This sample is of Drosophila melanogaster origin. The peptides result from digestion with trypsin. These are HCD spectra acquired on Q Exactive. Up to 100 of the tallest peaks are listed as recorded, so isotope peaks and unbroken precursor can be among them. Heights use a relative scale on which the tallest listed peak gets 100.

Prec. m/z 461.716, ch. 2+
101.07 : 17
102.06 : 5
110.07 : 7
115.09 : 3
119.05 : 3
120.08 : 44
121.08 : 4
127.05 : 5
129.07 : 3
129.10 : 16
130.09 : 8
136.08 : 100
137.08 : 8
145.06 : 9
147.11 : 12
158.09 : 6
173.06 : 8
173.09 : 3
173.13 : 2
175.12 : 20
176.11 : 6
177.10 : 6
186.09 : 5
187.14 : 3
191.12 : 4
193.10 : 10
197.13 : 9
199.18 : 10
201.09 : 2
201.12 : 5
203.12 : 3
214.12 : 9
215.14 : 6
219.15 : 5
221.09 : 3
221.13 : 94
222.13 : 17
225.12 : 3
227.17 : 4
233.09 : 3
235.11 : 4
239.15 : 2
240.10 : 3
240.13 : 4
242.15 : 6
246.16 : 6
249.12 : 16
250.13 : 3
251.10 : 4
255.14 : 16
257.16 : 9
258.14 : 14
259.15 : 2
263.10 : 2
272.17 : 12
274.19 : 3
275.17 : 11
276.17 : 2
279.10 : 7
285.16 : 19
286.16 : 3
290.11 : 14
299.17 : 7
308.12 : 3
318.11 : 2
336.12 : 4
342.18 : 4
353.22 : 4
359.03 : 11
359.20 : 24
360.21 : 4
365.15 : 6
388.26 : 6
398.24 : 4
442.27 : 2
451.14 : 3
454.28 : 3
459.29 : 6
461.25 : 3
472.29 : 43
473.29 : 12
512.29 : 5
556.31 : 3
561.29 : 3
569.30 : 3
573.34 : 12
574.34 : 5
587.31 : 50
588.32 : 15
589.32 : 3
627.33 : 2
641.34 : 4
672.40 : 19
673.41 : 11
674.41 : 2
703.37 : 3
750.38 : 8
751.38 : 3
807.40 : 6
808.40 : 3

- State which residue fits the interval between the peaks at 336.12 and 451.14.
  Spacing 115.02 -> aspartate (D), residue mass 115.03.

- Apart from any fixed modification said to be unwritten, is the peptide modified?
  Yes. Modification entry: deamidation on N1.

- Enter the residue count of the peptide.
  8 residues long.

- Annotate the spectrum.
  - 175.12: y1
- 272.17: y2
- 359.20: y3
- 472.29: y4
- 587.31: y5
- 750.38: y6
- 807.40: y7
- 173.06: b2
- 336.12: b3
- 451.14: b4
- 158.09: y1-17
- 255.14: y2-17
- 342.18: y3-17
- 454.28: y4-18
- 569.30: y5-18
- 285.16: y5-18^2
- 318.11: b3-18
- 145.06: a2
- 308.12: a3
- 136.08: Y immonium
- 137.08: Y immonium 13C
- 360.21: y3 13C
- 473.29: y4 13C
- 588.32: y5 13C
- 589.32: y5 13C2
- 751.38: y6 13C
- 808.40: y7 13C

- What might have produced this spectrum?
  N(+0.98)GYDLSPR (prob. 0.99)

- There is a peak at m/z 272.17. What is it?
  The m/z 272.17 peak is y2, meaning the last 2 residues (PR), charge 1+.